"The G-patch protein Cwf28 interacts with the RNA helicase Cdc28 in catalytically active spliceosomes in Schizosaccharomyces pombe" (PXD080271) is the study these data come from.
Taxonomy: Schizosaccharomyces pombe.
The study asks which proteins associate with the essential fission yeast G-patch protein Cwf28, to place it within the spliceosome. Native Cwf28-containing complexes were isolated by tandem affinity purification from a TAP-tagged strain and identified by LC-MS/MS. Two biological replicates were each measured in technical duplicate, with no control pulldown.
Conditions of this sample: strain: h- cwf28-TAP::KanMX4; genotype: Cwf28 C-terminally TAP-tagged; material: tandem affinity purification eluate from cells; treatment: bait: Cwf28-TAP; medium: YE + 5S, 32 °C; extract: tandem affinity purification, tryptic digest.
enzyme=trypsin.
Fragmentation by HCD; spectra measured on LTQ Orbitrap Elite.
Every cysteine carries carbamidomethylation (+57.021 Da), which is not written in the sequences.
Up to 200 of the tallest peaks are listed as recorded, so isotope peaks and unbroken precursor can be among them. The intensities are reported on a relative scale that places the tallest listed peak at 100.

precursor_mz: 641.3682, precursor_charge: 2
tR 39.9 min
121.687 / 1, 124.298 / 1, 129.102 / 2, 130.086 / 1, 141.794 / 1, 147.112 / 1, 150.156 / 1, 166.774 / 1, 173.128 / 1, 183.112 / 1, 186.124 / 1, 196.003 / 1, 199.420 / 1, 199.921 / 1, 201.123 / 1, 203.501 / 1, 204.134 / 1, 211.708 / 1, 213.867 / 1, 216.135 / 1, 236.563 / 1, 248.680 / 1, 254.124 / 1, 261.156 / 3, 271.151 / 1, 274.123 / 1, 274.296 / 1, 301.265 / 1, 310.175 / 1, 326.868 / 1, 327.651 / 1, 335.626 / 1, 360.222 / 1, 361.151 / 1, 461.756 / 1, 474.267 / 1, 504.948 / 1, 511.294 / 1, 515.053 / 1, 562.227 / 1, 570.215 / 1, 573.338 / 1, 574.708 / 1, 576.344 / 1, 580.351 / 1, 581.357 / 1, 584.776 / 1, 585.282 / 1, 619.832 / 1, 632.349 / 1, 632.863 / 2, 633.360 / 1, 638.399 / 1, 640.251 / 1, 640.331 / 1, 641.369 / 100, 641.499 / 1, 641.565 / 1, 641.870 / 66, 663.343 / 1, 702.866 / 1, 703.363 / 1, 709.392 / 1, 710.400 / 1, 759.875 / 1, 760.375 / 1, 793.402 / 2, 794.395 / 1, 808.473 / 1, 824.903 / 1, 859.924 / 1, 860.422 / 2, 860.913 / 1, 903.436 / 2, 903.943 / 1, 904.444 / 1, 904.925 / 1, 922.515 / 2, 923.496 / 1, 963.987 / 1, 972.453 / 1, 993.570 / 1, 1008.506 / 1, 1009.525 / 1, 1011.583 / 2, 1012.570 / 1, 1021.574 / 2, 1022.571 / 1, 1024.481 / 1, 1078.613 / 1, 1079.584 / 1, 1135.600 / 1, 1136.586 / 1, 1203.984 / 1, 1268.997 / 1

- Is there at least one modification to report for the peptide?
  No, nothing to report.

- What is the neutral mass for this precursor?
  1280.722 Da = 2 × (m/z − 1.00728).

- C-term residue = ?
  K = lysine.

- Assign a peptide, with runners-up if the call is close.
  NRPLVEVNVGGK (prob. 0.99)

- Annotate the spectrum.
  641.369 parent++ | 641.870 parent++ isotope | 261.156 y3+ | 632.863 parent-NH3++ | 922.515 b8+ | 1021.574 b9+ | 129.102 y1-H2O+ | 1011.583 y10+ | 633.360 parent-NH3++ isotope | 271.151 b2+ | 204.134 y2+ | 1078.613 b10+ | 808.473 b7+ | 1022.571 b9+ isotope | 254.124 b2-NH3+ | 993.570 y10-H2O+ | 360.222 y4+ | 709.392 b6+ | 461.756 b8++ | 147.112 y1+ | 632.349 parent-H2O++ | 580.351 b5+ | 186.124 y2-H2O+ | 1135.600 b11+ | 474.267 y5+ | 573.338 y6+ | 581.357 b5+ isotope | 130.086 y1-NH3+ | 710.400 b6+ isotope | 511.294 b9++

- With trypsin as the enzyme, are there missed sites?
  No missed sites.

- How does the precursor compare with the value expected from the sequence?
  Referenced to the computed m/z of 641.3673, the error is +1.4 ppm.

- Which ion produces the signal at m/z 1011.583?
  Peak at m/z 1011.583, assigned y10+: the last 10 residues (PLVEVNVGGK), charge 1+.